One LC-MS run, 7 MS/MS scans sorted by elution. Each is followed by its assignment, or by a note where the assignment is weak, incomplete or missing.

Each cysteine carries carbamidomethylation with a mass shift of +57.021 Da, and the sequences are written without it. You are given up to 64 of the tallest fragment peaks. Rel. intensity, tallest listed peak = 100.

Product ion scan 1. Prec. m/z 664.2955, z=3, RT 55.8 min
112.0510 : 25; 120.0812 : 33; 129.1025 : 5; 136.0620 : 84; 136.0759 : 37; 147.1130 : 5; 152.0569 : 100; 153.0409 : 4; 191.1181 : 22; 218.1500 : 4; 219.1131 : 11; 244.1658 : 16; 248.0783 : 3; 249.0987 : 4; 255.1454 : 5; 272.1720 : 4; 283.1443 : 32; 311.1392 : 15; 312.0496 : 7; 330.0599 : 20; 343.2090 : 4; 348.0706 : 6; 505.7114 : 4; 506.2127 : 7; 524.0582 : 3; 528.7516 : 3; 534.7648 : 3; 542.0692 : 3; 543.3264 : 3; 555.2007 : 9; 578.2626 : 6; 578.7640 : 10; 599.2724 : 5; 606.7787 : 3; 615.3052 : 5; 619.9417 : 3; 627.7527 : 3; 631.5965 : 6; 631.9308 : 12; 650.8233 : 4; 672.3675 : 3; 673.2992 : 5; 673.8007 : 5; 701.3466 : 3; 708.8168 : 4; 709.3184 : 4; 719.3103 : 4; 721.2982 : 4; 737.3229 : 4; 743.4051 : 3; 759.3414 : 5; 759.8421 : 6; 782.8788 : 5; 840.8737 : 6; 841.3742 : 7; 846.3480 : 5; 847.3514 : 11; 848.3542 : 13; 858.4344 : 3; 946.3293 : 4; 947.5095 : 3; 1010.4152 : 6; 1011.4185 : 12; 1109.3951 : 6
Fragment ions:
255.1454 y2 +HV
947.5095 y9
673.2992 y13²⁺
708.8168 y14²⁺ +A
759.3414 y15²⁺ +T
840.8737 y16²⁺ +Y
311.1392 b2 +FY
283.1443 a2
120.0812 imm(F)
136.0759 imm(Y)
673.8007 y13²⁺ M+1
709.3184 y14²⁺ M+1
759.8421 y15²⁺ M+1
841.3742 y16²⁺ M+1
What it could be:
#1 FYYTAGSSS(ph)PTHAKSAHV (prob. 60%)
#2 FYYTAGSS(ph)SPTHAKSAHV (prob. 15%)
#3 FYYTAGS(ph)SSPTHAKSAHV (prob. 10%)
These differ only in where the modification sits.
Neutral mass: 1989.865 Da

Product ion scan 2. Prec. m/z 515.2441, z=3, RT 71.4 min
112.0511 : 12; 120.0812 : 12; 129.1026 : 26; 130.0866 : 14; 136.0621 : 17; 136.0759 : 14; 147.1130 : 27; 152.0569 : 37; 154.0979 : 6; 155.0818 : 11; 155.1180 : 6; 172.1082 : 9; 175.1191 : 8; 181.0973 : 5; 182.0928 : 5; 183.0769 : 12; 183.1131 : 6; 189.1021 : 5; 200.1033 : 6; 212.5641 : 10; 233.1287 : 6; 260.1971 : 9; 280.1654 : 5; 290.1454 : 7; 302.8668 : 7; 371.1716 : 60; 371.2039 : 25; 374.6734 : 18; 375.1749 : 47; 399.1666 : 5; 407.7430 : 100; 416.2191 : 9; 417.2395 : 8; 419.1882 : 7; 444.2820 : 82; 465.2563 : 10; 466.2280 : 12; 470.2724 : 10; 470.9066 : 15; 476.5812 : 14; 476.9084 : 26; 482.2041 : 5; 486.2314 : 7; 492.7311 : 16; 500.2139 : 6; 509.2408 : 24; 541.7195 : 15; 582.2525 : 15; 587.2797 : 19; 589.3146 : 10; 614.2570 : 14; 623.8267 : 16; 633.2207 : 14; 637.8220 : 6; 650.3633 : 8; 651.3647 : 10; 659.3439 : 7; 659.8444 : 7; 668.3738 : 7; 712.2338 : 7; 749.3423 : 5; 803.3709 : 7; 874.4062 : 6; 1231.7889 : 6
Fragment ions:
147.1130 y1 +K
260.1971 y2 +L
444.2820 y4 +PS
407.7430 y7²⁺ +VRD
465.2563 y8²⁺ +D
589.3146 y10²⁺ +FT
200.1033 b2 +QA
129.1026 y1-H2O
130.0866 y1-NH3
623.8267 y11-H3PO4²⁺
659.3439 y12-H3PO4²⁺
182.0928 b2-H2O
183.0769 b2-NH3
712.2338 b6-H2O
541.7195 b9-H2O²⁺
172.1082 a2
509.2408 precursor-H2O³⁺
371.2039 DVR internal
486.2314 DVRD internal
120.0812 imm(F)
659.8444 y12-H3PO4²⁺ M+1
What it could be:
#1 QAS(ph)FTDVRDPSLK (prob. 95%)
Theoretical neutral mass: 1542.7079 Da | Neutral mass: 1542.710 Da

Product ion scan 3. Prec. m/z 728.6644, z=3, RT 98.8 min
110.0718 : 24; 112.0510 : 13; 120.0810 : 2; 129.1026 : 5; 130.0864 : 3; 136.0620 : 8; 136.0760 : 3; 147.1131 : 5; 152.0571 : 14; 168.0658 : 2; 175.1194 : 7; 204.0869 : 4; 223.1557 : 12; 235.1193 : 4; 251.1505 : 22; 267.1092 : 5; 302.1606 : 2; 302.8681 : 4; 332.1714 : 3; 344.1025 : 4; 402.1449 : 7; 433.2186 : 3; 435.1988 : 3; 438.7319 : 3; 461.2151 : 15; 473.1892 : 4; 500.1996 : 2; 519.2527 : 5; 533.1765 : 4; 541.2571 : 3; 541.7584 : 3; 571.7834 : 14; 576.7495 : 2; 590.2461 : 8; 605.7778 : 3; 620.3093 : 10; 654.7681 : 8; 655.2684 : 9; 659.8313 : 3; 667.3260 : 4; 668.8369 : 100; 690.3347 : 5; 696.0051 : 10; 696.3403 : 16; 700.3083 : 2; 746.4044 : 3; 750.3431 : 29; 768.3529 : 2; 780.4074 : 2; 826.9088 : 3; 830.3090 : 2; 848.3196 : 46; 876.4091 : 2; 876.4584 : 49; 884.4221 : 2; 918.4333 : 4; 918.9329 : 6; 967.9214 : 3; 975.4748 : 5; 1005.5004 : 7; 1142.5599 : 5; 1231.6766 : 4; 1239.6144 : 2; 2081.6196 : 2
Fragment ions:
175.1194 y1 +R
519.2527 y5
876.4584 y8 +PLF
438.7319 y8²⁺
1005.5004 y9 +E
1142.5599 y10 +H
571.7834 y10²⁺
1239.6144 y11 +P
620.3093 y11²⁺
668.8369 y12²⁺ +P
251.1505 b2 +HL
533.1765 b4 +S(ph)D
848.3196 b7 +SLD
473.1892 b8²⁺ +P
590.2461 b10²⁺ +PH
654.7681 b11²⁺ +E
659.8313 y12-H2O²⁺
918.4333 y17-H3PO4²⁺
435.1988 b4-H3PO4
750.3431 b7-H3PO4
830.3090 b7-H2O
541.2571 b10-H3PO4²⁺
605.7778 b11-H3PO4²⁺
223.1557 a2
696.0051 precursor-H3PO4³⁺
235.1193 PH internal
267.1092 HE internal
332.1714 PPH internal
461.2151 PPHE internal
110.0718 imm(H)
120.0810 imm(F)
541.7584 b10-H3PO4²⁺ M+1
655.2684 b11²⁺ M+1
696.3403 precursor-H3PO4³⁺ M+1
918.9329 y17-H3PO4²⁺ M+1
What it could be:
#1 HLS(ph)DSLDPPHEPLFAGTDR (prob. 90%)
#2 HLSDS(ph)LDPPHEPLFAGTDR (prob. 5%)
These differ only in where the modification sits.
Theoretical neutral mass: 2182.9685 Da | Neutral mass: 2182.971 Da

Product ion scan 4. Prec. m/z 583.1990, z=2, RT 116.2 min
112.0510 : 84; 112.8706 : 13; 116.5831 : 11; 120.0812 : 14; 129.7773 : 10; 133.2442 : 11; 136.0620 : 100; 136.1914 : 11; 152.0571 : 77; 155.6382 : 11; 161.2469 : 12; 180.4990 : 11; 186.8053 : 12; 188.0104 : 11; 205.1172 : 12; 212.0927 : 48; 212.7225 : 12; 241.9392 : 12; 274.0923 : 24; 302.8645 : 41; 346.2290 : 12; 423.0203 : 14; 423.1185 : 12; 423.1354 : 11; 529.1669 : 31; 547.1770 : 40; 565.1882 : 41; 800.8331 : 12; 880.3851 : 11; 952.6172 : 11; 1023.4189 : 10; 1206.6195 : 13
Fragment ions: no assignments
What it could be:
#1 LYDGQCENS(ph) (prob. 40%)
#2 LY(ph)DGQCENS (prob. 20%)
These differ only in where the modification sits.
Neutral mass: 1164.383 Da

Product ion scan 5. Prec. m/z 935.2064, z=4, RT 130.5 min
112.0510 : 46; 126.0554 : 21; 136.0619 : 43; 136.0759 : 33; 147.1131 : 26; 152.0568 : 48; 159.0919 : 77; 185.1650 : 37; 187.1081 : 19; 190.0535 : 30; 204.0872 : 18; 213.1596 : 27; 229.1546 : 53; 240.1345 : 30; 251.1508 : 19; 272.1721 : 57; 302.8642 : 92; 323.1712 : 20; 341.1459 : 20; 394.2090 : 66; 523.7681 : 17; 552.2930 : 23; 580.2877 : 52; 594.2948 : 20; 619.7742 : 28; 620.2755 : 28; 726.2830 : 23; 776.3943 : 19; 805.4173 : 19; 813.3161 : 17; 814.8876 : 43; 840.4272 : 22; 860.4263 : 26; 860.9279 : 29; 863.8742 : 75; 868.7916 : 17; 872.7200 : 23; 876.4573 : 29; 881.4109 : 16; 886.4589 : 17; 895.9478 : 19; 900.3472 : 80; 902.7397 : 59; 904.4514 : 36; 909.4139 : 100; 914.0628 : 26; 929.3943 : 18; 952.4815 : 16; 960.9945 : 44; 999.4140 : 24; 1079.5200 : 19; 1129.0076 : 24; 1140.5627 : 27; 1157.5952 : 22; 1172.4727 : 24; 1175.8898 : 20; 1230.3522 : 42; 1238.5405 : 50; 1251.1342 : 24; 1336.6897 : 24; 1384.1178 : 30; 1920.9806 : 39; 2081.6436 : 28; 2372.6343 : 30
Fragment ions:
272.1721 y2 +PR
726.2830 y6
813.3161 y7 +S
900.3472 y8 +S
999.4140 y9 +V
1238.5405 y12 +PAA
619.7742 y12²⁺
909.4139 y17²⁺
251.1508 b2 +LH
805.4173 b8
876.4573 b9 +A
1336.6897 b13
776.3943 b15²⁺ +NT
840.4272 b16²⁺ +Q
904.4514 b17²⁺ +Q
1920.9806 b18 +I
960.9945 b18²⁺
1157.5952 b22²⁺
1140.5627 y12-H3PO4
860.4263 y17-H3PO4²⁺
394.2090 b8-H2O²⁺
895.9478 b17-NH3²⁺
952.4815 b18-NH3²⁺
187.1081 VS internal
240.1345 PAA internal
323.1712 PPQ internal
580.2877 PPQAW internal
136.0759 imm(Y)
159.0919 imm(W)
620.2755 y12²⁺ M+1
860.9279 y17-H3PO4²⁺ M+1
What it could be:
#1 LHVAPTGEAPTYVNTQQIPPQAWPAAVSSAESS(ph)PR (prob. 70%)
#2 LHVAPTGEAPTYVNTQQIPPQAWPAAVSSAES(ph)SPR (prob. 20%)
These differ only in where the modification sits.
Neutral mass: 3736.796 Da

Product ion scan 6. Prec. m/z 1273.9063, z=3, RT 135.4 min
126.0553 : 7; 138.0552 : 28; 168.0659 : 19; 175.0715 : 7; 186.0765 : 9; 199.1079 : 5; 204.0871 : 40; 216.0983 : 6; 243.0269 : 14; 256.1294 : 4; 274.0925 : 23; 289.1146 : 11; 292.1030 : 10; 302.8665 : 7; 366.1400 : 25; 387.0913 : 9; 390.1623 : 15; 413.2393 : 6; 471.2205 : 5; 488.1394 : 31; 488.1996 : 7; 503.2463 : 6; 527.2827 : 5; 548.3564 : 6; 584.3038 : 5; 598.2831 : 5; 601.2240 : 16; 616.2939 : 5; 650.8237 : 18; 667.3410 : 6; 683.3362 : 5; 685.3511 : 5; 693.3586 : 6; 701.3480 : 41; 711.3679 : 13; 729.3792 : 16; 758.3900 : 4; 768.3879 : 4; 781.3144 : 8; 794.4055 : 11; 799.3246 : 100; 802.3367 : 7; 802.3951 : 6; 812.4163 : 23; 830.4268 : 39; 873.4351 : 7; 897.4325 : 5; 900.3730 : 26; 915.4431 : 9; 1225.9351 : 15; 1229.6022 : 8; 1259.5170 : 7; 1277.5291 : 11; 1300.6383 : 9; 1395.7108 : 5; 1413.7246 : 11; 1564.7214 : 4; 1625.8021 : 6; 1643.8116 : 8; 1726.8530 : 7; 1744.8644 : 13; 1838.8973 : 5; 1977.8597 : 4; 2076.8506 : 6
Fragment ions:
387.0913 y3 +NS(ph)S
488.1394 y4 +T
601.2240 y5 +L
799.3246 y7 +PT
900.3730 y8 +T
256.1294 b3 +SPA
616.2939 b7
729.3792 b8 +L
830.4268 b9 +T
1229.6022 b13
1300.6383 b14 +A
1413.7246 b15 +L
1643.8116 b17 +TE
1744.8644 b18 +T
175.0715 y2-H3PO4
289.1146 y3-H3PO4
390.1623 y4-H3PO4
503.2463 y5-H3PO4
701.3480 y7-H3PO4
781.3144 y7-H2O
802.3951 y8-H3PO4
873.4351 y9-H3PO4
1977.8597 y19-H3PO4
598.2831 b7-H2O
711.3679 b8-H2O
812.4163 b9-H2O
1395.7108 b15-H2O
1625.8021 b17-H2O
1726.8530 b18-H2O
199.1079 TP internal
216.0983 SQ internal
413.2393 TLTP internal
471.2205 PSSQA internal
488.1996 PTSSD internal
527.2827 PTLTN internal
584.3038 PSSQAL internal
What it could be:
#1 SPAGTTTLTPSSQALTETPTSSDWQSTDATPTLTNS(ph)S (prob. 70%)
#2 SPAGTTTLTPSSQALTETPTSSDWQSTDATPTLTNSS(ph) (prob. 20%)
These differ only in where the modification sits.
Neutral mass: 3818.697 Da

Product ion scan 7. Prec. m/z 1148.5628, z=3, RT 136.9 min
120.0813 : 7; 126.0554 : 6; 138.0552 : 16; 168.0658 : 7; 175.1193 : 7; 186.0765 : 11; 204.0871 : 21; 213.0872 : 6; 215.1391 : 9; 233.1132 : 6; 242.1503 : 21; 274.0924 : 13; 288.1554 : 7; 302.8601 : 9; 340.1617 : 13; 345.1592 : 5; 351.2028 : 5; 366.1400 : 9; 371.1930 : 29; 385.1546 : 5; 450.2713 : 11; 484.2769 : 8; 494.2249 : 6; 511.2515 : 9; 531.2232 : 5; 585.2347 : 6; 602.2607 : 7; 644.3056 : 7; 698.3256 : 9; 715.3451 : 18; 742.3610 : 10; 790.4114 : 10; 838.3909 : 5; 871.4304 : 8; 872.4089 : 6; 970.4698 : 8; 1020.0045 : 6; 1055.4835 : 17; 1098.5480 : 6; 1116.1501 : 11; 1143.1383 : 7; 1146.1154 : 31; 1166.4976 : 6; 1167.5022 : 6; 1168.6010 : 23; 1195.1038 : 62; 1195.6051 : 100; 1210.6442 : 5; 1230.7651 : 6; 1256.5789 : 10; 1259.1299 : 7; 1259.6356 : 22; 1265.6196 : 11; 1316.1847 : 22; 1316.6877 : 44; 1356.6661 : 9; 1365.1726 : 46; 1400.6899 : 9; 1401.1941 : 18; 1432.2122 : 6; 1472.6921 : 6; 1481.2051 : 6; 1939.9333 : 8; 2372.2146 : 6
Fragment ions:
175.1193 y1 +R
871.4304 y7
1168.6010 y10 +PSL
872.4089 y15²⁺
1939.9333 y17 +PV
970.4698 y17²⁺
1020.0045 y18²⁺ +V
1195.1038 y22²⁺
1259.1299 y24²⁺ +GA
1365.1726 y26²⁺ +PD
1400.6899 y27²⁺ +A
242.1503 b2 +LQ
371.1930 b3 +E
484.2769 b4 +L
644.3056 b5 +C
715.3451 b6 +A
1055.4835 b10
1146.1154 y22-H3PO4²⁺
1316.1847 y26-H3PO4²⁺
1356.6661 y26-NH3²⁺
213.0872 PD internal
345.1592 LCA internal
351.2028 PPGV internal
450.2713 PPGVV internal
531.2232 QELC internal
120.0813 imm(F)
1195.6051 y22²⁺ M+1
1316.6877 y26-H3PO4²⁺ M+1
1401.1941 y27²⁺ M+1
What it could be:
#1 LQELCAPDGAPPGVVPVLSAHS(ph)PSLGSEYFIR (prob. 70%)
#2 LQELCAPDGAPPGVVPVLS(ph)AHSPSLGSEYFIR (prob. 20%)
These differ only in where the modification sits.
Neutral mass: 3442.667 Da

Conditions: Organism: Homo sapiens. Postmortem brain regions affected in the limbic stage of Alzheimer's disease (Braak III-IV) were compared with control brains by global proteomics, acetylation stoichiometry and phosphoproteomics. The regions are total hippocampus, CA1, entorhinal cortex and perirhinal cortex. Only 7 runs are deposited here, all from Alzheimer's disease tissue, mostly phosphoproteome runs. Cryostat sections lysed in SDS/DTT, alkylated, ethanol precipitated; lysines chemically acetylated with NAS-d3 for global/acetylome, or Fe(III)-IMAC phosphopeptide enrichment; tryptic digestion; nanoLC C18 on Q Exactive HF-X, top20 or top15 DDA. Recorded for this sample: material: brain tissue, entorhinal cortex; clinical group: Alzheimer's disease (Braak stage III-IV); extract: Fe(III)-IMAC phosphopeptide enrichment. The peptides come from proteins digested with trypsin. Spectra were acquired by HCD fragmentation.